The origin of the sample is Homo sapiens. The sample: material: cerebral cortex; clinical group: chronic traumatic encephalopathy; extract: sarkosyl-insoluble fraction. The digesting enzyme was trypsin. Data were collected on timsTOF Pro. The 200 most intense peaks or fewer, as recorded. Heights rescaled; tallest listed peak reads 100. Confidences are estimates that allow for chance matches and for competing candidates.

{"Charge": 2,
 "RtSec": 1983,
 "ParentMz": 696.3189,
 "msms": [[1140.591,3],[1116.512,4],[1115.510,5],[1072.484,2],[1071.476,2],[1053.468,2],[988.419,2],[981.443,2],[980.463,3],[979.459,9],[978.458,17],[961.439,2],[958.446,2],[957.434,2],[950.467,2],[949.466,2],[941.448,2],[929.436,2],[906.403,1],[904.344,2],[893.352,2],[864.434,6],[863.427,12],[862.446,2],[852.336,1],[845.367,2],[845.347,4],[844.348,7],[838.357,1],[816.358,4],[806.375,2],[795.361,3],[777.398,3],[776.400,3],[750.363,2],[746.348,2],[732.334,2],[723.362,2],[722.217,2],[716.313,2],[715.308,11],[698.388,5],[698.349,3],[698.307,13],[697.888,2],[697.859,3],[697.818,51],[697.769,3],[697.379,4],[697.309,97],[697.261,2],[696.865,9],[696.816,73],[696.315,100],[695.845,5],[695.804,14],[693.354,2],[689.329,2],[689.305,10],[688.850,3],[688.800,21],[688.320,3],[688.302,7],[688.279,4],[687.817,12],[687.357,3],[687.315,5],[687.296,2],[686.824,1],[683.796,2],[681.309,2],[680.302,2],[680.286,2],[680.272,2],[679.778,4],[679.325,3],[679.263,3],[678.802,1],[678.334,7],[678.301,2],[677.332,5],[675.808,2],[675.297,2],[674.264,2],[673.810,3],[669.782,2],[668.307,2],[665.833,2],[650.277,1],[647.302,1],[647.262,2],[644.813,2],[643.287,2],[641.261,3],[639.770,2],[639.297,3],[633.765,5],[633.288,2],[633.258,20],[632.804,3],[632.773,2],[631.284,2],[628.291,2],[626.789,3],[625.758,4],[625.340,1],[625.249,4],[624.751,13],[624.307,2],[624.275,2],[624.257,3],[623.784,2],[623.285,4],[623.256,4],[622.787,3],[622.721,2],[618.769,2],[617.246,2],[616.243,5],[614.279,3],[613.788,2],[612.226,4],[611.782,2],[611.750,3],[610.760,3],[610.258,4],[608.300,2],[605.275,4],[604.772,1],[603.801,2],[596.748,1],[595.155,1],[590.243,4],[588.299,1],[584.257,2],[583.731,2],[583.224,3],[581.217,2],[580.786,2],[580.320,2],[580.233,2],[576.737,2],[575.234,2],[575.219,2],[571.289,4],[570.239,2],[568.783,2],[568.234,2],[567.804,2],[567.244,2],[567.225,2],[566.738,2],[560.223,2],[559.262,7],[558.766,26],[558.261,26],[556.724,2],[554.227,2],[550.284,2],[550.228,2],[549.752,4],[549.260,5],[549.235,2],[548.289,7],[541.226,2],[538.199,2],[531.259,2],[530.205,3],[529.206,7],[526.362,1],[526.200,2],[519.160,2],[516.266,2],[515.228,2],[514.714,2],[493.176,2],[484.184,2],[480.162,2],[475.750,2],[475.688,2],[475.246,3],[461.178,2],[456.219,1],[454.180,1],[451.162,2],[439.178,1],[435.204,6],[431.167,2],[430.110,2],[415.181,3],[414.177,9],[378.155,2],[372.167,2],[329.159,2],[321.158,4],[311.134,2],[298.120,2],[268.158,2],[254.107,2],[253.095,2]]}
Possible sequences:
#1 FEHDSVELNC[+71.0371]K, 0.99
PTMs: propionamide on C10
Chemical formula: C59H90N16O21S
Precursor error: +3.3 ppm
Share of listed intensity explained: 42%
Backbone bonds with an ion: 10 of 10
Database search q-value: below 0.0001
Protein match: S-formylglutathione hydrolase (ESD, P10768)
Peptide ends: one end was not made by the enzyme
Order taken from the database: none
Peaks accounted for:
321.158,y2
414.177,b3
415.181,b3 13C
435.204,y3
529.206,b4
530.205,b4 13C
531.259,y4-NH3
548.289,y4
549.260,y9-H2O^2
549.752,y9-NH3^2
558.261,y9^2
558.766,y9^2 13C
613.788,y10-H2O^2
614.279,y10-NH3^2
616.243,b5
617.246,b5 13C
622.787,y10^2
623.256,b10^2
677.332,y5
687.315,prec-H2O^2
687.817,prec-NH3^2
688.320,prec-NH3^2 13C
696.315,prec^2
696.816,prec^2 13C
715.308,b6
716.313,b6 13C
776.400,y6
816.358,a7
844.348,b7
845.347,b7 13C
863.427,y7
864.434,y7 13C
929.436,a8
957.434,b8
958.446,b8 13C
961.439,y8-NH3
978.458,y8
979.459,y8 13C
980.463,y8 13C2
1053.468,b9-H2O
1071.476,b9
1072.484,b9 13C
1115.510,y9
1116.512,y9 13C